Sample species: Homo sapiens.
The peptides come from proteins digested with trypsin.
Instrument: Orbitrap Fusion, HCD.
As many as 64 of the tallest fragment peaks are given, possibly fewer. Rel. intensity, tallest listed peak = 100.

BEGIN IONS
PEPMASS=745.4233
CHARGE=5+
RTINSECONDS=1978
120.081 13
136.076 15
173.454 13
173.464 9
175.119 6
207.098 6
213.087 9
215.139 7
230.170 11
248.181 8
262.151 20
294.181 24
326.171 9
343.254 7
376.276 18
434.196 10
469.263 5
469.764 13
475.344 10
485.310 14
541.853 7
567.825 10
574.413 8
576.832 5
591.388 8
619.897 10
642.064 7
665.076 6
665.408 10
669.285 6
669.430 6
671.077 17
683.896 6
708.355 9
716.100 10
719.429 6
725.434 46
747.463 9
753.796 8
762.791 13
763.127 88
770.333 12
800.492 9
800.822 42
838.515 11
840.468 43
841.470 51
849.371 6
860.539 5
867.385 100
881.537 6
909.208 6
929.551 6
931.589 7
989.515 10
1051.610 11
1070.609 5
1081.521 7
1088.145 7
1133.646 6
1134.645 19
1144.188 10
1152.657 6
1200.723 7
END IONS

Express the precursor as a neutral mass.
By the relation M = (m/z − 1.00728) × 5, M is 3722.080 Da.

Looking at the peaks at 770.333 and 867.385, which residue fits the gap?
The observed gap, 97.052, agrees with the residue mass of proline (P), 97.053.

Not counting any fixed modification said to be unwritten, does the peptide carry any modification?
Yep: a TMT 6/10/11-plex tag on the N-terminus, a TMT 6/10/11-plex tag on K2 and a TMT 6/10/11-plex tag on K11.

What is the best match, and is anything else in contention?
{"(tmt)-LK(tmt)PGDLVGVNK(tmt)DSYLILETLPTEYDSR": "99%"}

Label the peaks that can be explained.
136.076 = immonium Y; 175.119 = y1; 215.139 = TL internal; 230.170 = whole tag; 262.151 = y2; 343.254 = b1; 434.196 = y7²⁺; 485.310 = b5²⁺; 541.853 = b6²⁺; 591.388 = b7²⁺; 619.897 = b8²⁺; 642.064 = b12³⁺; 669.285 = y5; 669.430 = b9²⁺; 671.077 = b13³⁺; 725.434 = b14³⁺; 763.127 = b15³⁺; 770.333 = y6; 800.822 = b16³⁺; 838.515 = b17³⁺; 849.371 = y7-H2O; 867.385 = y7; 881.537 = b18³⁺; 1081.521 = y9; 1144.188 = b15²⁺; 1200.723 = b16²⁺

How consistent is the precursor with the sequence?
The calculated m/z comes out at 745.4223, for an error of +1.4 ppm.

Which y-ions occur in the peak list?
y1, y2, y5, y6, y7 and y9.

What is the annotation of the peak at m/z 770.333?
Ion: y6. m/z: 770.333. Corresponds to the last 6 residues (TEYDSR), charge 1+.

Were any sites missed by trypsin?
missed=1; after K11.